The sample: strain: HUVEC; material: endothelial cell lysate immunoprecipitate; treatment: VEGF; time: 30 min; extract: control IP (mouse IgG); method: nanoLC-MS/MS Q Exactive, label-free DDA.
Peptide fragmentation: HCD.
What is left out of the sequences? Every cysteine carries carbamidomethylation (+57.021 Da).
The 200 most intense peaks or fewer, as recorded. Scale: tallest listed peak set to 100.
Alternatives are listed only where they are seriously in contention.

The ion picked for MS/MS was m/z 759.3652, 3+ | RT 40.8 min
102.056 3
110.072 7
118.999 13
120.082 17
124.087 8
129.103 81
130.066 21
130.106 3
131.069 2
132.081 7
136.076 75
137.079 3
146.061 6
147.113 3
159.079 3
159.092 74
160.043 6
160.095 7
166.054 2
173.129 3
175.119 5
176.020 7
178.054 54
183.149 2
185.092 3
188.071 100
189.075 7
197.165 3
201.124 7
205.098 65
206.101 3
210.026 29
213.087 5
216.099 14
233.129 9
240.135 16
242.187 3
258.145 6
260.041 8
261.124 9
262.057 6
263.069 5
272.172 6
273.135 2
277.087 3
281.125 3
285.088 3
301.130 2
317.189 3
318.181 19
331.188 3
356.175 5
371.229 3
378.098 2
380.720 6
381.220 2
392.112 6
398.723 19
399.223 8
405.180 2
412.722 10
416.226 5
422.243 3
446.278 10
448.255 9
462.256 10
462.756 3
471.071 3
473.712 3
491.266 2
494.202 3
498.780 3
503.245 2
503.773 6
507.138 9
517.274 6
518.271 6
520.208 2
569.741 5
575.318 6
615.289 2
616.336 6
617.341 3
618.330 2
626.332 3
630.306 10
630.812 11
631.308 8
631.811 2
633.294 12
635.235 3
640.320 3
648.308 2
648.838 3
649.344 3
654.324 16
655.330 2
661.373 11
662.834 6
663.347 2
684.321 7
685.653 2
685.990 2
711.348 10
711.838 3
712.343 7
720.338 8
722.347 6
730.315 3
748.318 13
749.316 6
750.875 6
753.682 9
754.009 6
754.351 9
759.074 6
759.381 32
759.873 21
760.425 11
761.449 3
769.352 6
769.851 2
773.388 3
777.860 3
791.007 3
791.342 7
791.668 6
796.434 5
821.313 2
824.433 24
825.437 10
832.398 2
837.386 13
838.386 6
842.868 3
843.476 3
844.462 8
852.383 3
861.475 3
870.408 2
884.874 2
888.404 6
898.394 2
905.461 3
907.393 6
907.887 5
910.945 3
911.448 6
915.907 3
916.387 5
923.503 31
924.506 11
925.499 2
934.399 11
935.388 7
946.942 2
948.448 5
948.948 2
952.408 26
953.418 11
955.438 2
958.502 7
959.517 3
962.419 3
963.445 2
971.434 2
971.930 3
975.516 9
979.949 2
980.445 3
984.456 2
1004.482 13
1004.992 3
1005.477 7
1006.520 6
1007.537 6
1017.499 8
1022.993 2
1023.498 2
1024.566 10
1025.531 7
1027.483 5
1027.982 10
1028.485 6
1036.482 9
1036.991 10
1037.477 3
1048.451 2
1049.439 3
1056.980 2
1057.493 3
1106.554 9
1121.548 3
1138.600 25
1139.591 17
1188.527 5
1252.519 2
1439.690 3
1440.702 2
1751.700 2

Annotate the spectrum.
205.098,y1
318.181,y2
446.278,y3
575.318,y4
722.347,y5
837.386,y6
952.408,y7
569.741,y8^2
1252.519,y9
261.124,b2
503.245,b4
640.320,b5
923.503,b8
462.256,b8^2
1024.566,b9
1138.600,b10
662.834,b11^2
1439.690,b12
720.338,b12^2
777.860,b13^2
915.907,b15^2
979.949,b16^2
1036.482,b17^2
773.388,y6-CH4SO
934.399,y7-H2O
935.388,y7-NH3
1188.527,y9-CH4SO
1006.520,b9-H2O
503.773,b9-H2O^2
1121.548,b10-NH3
654.324,b11-NH3^2
711.348,b12-H2O^2
711.838,b12-NH3^2
769.352,b13-NH3^2
842.868,b14-NH3^2
907.393,b15-NH3^2
971.434,b16-NH3^2
1027.483,b17-H2O^2
1027.982,b17-NH3^2
233.129,a2
753.682,precursor-NH3^3
216.099,internal-TN
240.135,internal-EK-H2O
242.187,internal-KI
258.145,internal-EK
263.069,internal-DM[+15.9949]
273.135,internal-NW-CO
277.087,internal-M[+15.9949]E
301.130,internal-NW
371.229,internal-EKI
378.098,internal-DDM[+15.9949]
392.112,internal-DM[+15.9949]E
405.180,internal-M[+15.9949]EK
507.138,internal-DDM[+15.9949]E
520.208,internal-DM[+15.9949]EK
102.056,immonium E
110.072,immonium H
136.076,immonium Y
159.092,immonium W
137.079,immonium Y+i
160.095,immonium W+i
206.101,y1+i
462.756,b8^2+i
769.851,b13-NH3^2+i
838.386,y6+i
924.506,b8+i
953.418,y7+i
971.930,b16-NH3^2+i
980.445,b16^2+i
1028.485,b17-NH3^2+i
1036.991,b17^2+i
1440.702,b12+i

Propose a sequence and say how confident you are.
{"YPIEHGIITNWDDM[+15.9949]EKIW": "99%"}